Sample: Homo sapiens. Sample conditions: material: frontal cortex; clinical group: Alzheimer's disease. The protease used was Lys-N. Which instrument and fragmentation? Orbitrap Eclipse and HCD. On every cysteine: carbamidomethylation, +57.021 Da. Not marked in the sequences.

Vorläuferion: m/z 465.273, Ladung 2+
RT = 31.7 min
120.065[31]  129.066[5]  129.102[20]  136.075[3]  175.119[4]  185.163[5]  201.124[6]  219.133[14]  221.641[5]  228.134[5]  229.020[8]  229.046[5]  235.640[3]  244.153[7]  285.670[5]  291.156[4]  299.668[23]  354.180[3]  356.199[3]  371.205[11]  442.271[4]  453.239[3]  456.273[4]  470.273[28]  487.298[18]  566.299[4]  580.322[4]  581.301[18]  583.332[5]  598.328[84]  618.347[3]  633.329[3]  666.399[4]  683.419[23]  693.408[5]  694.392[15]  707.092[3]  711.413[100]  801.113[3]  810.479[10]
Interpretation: KGGQVQIVT
P(correct): 0.99
Other contenders: -
Chemical formula: C40H72N12O13; Calculated mass: 928.5342 Da; Matched intensity: 78%; From protein: Microtubule-associated protein 2 (MAP2, P11137); Residues: 1688-1696; Organism: Homo sapiens; Precursor neutral mass: 928.531 Da
Peak assignments: 120.065: y1; 219.133: y2; 371.205: b4; 470.273: b5; 235.640: b5++; 598.328: b6; 299.668: b6++; 711.413: b7; 810.479: b8; 201.124: y2-H2O; 442.271: y4-H2O; 354.180: b4-NH3; 453.239: b5-NH3; 580.322: b6-H2O; 581.301: b6-NH3; 291.156: b6-NH3++; 693.408: b7-H2O; 694.392: b7-NH3; 683.419: a7; 456.273: precursor-H2O++; 228.134: int QV